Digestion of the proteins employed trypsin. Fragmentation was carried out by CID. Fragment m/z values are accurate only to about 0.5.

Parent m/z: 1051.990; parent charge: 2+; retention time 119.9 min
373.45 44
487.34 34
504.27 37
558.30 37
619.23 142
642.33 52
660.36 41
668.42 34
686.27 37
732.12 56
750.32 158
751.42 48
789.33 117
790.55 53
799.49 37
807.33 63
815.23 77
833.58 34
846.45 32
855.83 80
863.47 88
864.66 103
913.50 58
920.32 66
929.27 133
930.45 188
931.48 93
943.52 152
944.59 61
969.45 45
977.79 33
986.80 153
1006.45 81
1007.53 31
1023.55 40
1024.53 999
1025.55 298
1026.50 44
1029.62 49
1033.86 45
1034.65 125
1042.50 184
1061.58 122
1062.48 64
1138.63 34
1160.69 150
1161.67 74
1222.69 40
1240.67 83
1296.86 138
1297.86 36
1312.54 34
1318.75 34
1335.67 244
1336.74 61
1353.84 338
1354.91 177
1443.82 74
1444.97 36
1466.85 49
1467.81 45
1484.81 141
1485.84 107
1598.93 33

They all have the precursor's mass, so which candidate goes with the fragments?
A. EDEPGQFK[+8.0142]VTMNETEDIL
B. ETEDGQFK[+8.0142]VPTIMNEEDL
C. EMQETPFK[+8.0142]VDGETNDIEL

The answer is B, ETEDGQFK[+8.0142]VPTIMNEEDL. Matches (b and y ions) = 3 for A, 20 for B and 6 for C.

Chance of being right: 99%
Assigned peaks: 619.23 -> y5+; 750.32 -> y6+; 863.47 -> y7+; 1061.58 -> y9+; 1160.69 -> y10+; 1296.86 -> y11+; 1443.82 -> y12+; 815.23 -> y14++; 660.36 -> b6+; 807.33 -> b7+; 943.52 -> b8+; 1042.50 -> b9+; 1240.67 -> b11+; 1353.84 -> b12+; 1484.81 -> b13+; 1598.93 -> b14+; 864.66 -> b15++; 929.27 -> b16++; 986.80 -> b17++; 487.34 -> y4-H2O+; 846.45 -> y7-NH3+; 642.33 -> b6-H2O+; 789.33 -> b7-H2O+; 1024.53 -> b9-H2O+; 1222.69 -> b11-H2O+; 1335.67 -> b12-H2O+; 1466.85 -> b13-H2O+; 504.27 -> a5+; 751.42 -> y6+ isotope; 944.59 -> b8+ isotope; 1062.48 -> y9+ isotope; 1161.67 -> y10+ isotope; 1297.86 -> y11+ isotope; 1354.91 -> b12+ isotope; 1444.97 -> y12+ isotope; 1485.84 -> b13+ isotope